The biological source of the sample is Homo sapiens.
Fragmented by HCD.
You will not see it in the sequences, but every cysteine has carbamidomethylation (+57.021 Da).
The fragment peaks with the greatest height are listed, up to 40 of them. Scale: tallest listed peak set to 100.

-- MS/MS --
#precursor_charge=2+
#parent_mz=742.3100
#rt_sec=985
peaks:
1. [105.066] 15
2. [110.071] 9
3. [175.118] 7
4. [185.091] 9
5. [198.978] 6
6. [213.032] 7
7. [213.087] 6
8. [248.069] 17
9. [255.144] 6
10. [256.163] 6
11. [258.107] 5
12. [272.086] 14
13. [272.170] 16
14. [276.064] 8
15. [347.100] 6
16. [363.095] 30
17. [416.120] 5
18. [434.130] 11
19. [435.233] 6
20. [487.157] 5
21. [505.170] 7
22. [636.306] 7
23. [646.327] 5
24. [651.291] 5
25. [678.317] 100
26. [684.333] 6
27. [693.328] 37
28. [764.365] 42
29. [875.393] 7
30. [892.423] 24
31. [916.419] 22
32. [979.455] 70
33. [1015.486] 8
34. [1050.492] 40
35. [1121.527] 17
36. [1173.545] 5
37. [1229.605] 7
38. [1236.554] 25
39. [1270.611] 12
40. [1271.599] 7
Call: SCDAASQAGSNYPR (99%)
Modifications: only the fixed ones | Monoisotopic mass: 1482.6158 Da | Error: -6.9 ppm | Share of listed intensity explained: 61% | Bond coverage: 11 of 13 | Protein: Iron-sulfur cluster co-chaperone protein HscB (HSCB, Q8IWL3) | Location: 27-40 | Observed mass: 1482.605 Da | Residues the ladder does not order: S1-C2, S10-N11
What each peak is: 175.118: y1, 248.069: b2, 255.144: y2-NH3, 258.107: DAA internal, 272.170: y2, 276.064: CD internal, 347.100: CDA internal, 363.095: b3, 416.120: b4-H2O, 434.130: b4, 435.233: y3, 487.157: b5-H2O, 505.170: b5, 636.306: y5, 693.328: y6, 764.365: y7, 875.393: y8-NH3, 892.423: y8, 979.455: y9, 1050.492: y10, 1121.527: y11, 1236.554: y12